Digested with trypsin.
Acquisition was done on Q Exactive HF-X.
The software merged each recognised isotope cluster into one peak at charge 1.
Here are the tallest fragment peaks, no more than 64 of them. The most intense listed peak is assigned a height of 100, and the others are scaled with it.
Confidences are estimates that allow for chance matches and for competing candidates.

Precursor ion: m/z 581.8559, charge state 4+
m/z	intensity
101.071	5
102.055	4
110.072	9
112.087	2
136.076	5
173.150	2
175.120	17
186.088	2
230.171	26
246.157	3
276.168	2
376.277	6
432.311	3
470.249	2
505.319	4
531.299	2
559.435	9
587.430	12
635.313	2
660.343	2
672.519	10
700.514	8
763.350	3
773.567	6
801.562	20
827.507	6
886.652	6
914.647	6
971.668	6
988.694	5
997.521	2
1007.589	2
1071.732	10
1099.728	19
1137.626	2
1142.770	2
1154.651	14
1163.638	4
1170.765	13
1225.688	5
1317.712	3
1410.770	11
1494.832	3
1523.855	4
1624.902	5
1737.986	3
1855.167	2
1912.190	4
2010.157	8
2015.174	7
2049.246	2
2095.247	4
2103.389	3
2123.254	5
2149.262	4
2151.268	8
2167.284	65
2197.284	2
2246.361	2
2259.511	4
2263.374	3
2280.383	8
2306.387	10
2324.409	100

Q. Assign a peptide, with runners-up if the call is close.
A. (+229.16)-K(+229.16)ITIGQAPTEK(+229.16)GHTR (99%)

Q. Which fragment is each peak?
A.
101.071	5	imm. Q
102.055	4	imm. E
110.072	9	imm. H
112.087	2	imm. R-NH3
136.076	5	?
173.150	2	?
175.120	17	y(1)
186.088	2	?
230.171	26	intact tag
246.157	3	?
276.168	2	y(2)
376.277	6	?
432.311	3	?
470.249	2	y(4)
505.319	4	?
531.299	2	?
559.435	9	a(1)
587.430	12	b(1)
635.313	2	?
660.343	2	?
672.519	10	a(2)
700.514	8	b(2)
763.350	3	?
773.567	6	a(3)
801.562	20	b(3)
827.507	6	y(5)
886.652	6	a(4)
914.647	6	b(4)
971.668	6	b(5)
988.694	5	?
997.521	2	?
1007.589	2	?
1071.732	10	a(6)
1099.728	19	b(6)
1137.626	2	y(8)-NH3
1142.770	2	a(7)
1154.651	14	y(8)
1163.638	4	?
1170.765	13	b(7)
1225.688	5	y(9)
1317.712	3	?
1410.770	11	y(11)
1494.832	3	?
1523.855	4	y(12)
1624.902	5	y(13)
1737.986	3	y(14)
1855.167	2	b(11)
1912.190	4	b(12)
2010.157	8	?
2015.174	7	?
2049.246	2	b(13)
2095.247	4	?
2103.389	3	?
2123.254	5	?
2149.262	4	?
2151.268	8	?
2167.284	65	?
2197.284	2	?
2246.361	2	?
2259.511	4	?
2263.374	3	?
2280.383	8	?
2306.387	10	?
2324.409	100	precursor

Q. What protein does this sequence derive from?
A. C-1-tetrahydrofolate synthase, cytoplasmic (MTHFD1, P11586), residues 543 to 557.